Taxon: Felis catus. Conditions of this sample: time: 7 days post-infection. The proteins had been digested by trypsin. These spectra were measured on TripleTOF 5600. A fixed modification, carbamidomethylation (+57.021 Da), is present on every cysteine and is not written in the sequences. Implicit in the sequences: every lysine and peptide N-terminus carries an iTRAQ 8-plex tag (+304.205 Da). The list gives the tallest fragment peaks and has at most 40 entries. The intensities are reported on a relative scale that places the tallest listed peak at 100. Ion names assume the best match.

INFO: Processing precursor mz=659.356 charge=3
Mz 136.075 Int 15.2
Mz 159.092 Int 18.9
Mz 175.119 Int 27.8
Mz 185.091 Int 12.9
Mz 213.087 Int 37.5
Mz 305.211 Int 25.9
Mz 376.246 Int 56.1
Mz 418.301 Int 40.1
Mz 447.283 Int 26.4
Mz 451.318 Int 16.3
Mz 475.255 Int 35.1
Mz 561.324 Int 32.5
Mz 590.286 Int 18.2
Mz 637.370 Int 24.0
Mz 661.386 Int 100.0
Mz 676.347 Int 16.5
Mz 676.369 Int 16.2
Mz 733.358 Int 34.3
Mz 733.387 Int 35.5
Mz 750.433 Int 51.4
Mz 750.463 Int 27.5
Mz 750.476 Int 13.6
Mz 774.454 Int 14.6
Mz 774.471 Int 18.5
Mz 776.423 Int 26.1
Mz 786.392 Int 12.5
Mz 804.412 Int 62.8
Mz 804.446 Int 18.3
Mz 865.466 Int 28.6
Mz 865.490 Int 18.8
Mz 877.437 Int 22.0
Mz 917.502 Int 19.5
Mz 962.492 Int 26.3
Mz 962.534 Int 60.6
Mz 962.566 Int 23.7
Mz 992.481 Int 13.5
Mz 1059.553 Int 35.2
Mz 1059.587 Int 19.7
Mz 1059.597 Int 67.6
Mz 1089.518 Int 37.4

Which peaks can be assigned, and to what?
- b3, 661.39
- b1, 418.30
- y10, 1089.52
- y4, 475.26
- y1, 175.12
- whole tag, 305.21
- y8, 877.44
- b4, 774.47
- y5, 590.29
- y9, 992.48

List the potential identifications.
IQDLLPDSSIDAQTR - 0.99

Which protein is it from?
Serpin domain-containing protein (SERPINB9, A0ABI7XTT4), residues 216 to 230.

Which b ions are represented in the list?
b1, b3 and b4.